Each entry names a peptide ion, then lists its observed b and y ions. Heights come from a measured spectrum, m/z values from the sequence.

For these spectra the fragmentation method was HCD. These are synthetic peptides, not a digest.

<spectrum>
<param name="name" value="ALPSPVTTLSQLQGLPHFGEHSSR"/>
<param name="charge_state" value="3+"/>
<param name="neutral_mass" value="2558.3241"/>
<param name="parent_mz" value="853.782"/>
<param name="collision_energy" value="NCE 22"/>
<mz_array>175.119 185.128 282.181 349.183 369.213 466.266 486.242 527.247 565.334 583.789 612.299 666.382 676.329 732.871 796.900 840.416 896.958 947.482 998.006 1053.486 1096.066 1188.109 1223.592</mz_array>
<intensity_array>4 100 14 3 37 3 4 36 3 3 16 4 5 11 12 44 12 17 32 23 68 86 5</intensity_array>
<assignment>"y1" "b2" "b3" "y3" "b4" "b5" "y4" "y9^2+" "b6" "y10^2+" "y11^2+" "b7" "y12^2+" "y13^2+" "y14^2+" "y15^2+" "y16^2+" "y17^2+" "y18^2+" "y9" "y20^2+" "y22^2+" "y11"</assignment>
</spectrum>

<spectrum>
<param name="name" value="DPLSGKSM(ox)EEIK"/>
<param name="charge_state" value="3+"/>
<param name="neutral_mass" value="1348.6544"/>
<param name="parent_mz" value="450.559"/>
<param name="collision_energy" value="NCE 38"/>
<mz_array>147.113 213.087 260.197 326.171 389.239 440.726 469.237 512.753 518.282 569.295 665.317 752.349 937.466 1024.498</mz_array>
<intensity_array>100 55 66 13 4 10 17 35 16 5 12 42 13 5</intensity_array>
<assignment>"y1" "b2" "y2" "b3" "y3" "y7^2+" "y8^2+" "y9^2+" "y4" "y10^2+" "y5" "y6" "y8" "y9"</assignment>
</spectrum>

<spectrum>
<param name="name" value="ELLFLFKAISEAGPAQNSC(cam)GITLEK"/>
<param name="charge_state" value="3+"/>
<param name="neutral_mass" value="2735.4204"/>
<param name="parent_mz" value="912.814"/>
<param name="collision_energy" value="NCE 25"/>
<mz_array>147.113 243.134 276.155 356.218 389.239 490.287 616.370 659.327 660.393 687.838 723.356 763.439 820.423 907.455 962.571 1021.498 1061.036 1075.655 1117.578 1149.557 1191.112 1247.654 1317.647 1362.767 1374.668 1419.788</mz_array>
<intensity_array>11 33 23 22 24 55 16 100 10 76 15 13 30 83 13 71 24 39 15 38 27 14 29 17 15 41</intensity_array>
<assignment>"y1" "b2" "y2" "b3" "y3" "y4" "b5" "y12^2+" "y6" "y13^2+" "y14^2+" "b6" "y7" "y8" "b8" "y9" "y20^2+" "b9" "y21^2+" "y10" "y22^2+" "y23^2+" "y12" "b12" "y13" "b13"</assignment>
</spectrum>

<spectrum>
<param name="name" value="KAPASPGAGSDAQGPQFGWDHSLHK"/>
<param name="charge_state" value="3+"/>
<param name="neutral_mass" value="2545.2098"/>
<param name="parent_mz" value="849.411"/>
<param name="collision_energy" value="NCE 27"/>
<mz_array>147.113 200.139 284.172 311.177 368.229 397.256 455.261 461.730 470.230 484.288 505.749 563.775 598.289 621.347 676.331 680.373 704.841 710.844 736.374 737.394 768.871 784.379 804.389 812.889 922.453 933.930 939.453 979.474 997.959 1010.490 1031.972 1046.485 1075.488 1090.001 1125.520 1126.543 1132.030 1138.549 1174.046 1195.570 1200.559 1209.565 1351.654 1408.676</mz_array>
<intensity_array>10 16 12 4 6 4 23 4 4 18 4 10 9 21 31 6 48 21 13 7 5 7 21 4 35 12 16 58 8 10 6 100 6 28 18 25 8 25 71 18 8 19 11 15</intensity_array>
<assignment>"y1" "b2" "y2" "y5^2+" "b4" "y3" "b5" "y7^2+" "b11^2+" "y4" "b12^2+" "y9^2+" "b14^2+" "y5" "y11^2+" "b8" "y12^2+" "b16^2+" "y6" "b9" "y13^2+" "b17^2+" "y14^2+" "b18^2+" "y7" "y17^2+" "b11" "y8" "y19^2+" "b12" "b21^2+" "y20^2+" "b22^2+" "y21^2+" "y22^2+" "y9" "b23^2+" "b13" "y23^2+" "b14" "b24^2+" "y24^2+" "y11" "y12"</assignment>
</spectrum>

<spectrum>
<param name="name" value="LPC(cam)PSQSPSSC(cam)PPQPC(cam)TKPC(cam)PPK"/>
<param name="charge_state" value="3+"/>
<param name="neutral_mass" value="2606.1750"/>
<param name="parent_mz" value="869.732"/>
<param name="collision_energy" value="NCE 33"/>
<mz_array>147.113 211.144 244.166 341.218 371.175 468.228 494.241 501.249 542.768 555.260 598.302 655.323 683.318 703.850 726.397 770.350 783.865 827.444 919.423 954.435 962.939 987.475 1005.448 1041.467 1084.528 1119.011 1201.498 1212.586 1309.639 1406.692 1523.662</mz_array>
<intensity_array>2 11 19 87 28 2 3 5 28 3 60 7 16 69 9 29 2 11 7 15 3 7 3 11 100 7 27 3 22 20 2</intensity_array>
<assignment>"y1" "b2" "y2" "y3" "b3" "b4" "y8^2+" "y4" "y9^2+" "b5" "y5" "y11^2+" "b6" "y12^2+" "y6" "b7" "y13^2+" "y7" "y16^2+" "b9" "y17^2+" "y8" "b18^2+" "b10" "y9" "y20^2+" "b11" "y10" "y11" "y12" "b14"</assignment>
</spectrum>

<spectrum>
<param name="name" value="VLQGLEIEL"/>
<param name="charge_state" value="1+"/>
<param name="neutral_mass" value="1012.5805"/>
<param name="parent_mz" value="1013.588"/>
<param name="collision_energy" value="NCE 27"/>
<mz_array>213.160 341.218 398.240 511.324 640.366 753.451 882.493</mz_array>
<intensity_array>13 22 35 34 100 39 30</intensity_array>
<assignment>"b2" "b3" "b4" "b5" "b6" "b7" "b8"</assignment>
</spectrum>